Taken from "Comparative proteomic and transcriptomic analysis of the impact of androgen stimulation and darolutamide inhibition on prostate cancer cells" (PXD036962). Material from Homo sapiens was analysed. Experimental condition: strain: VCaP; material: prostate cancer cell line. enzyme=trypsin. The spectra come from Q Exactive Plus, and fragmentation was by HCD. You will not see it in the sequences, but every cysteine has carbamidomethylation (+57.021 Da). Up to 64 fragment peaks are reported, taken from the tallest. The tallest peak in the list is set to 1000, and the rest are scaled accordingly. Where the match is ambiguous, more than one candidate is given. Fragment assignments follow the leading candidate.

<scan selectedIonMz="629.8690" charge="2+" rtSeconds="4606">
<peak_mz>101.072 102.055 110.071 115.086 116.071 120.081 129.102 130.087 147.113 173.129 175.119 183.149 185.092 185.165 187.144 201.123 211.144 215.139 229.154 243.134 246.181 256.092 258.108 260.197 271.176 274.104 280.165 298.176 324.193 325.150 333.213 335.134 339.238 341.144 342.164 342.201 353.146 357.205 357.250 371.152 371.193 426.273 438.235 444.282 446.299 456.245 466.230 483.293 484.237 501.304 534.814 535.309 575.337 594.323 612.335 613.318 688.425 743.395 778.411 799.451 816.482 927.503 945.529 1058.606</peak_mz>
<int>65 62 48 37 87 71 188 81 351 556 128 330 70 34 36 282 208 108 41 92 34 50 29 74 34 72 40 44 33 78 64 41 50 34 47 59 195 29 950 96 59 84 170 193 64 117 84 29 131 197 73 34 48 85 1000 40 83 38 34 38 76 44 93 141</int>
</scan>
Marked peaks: 147.113 y1; 246.181 y2; 333.213 y3; 446.299 y4; 575.337 y5; 688.425 y6; 816.482 y7; 945.529 y8; 1058.606 y9; 201.123 b2; 129.102 y1-H2O; 130.087 y1-NH3; 229.154 y2-NH3; 799.451 y7-NH3; 173.129 a2; 324.193 internal-VLE-H2O; 342.201 internal-VLE; 371.193 internal-LEQ; 101.072 imm. Q; 102.055 imm. E
Assignment: TVLEQLELSVK (0.99)
Mods: none
Calculated monoisotopic mass: 1257.7180 Da
Explained intensity: 31%
From protein: Histone acetyltransferase KAT6A (KAT6A, Q92794)
Measured neutral mass: 1257.723 Da
Residues the ladder does not order: T1-V2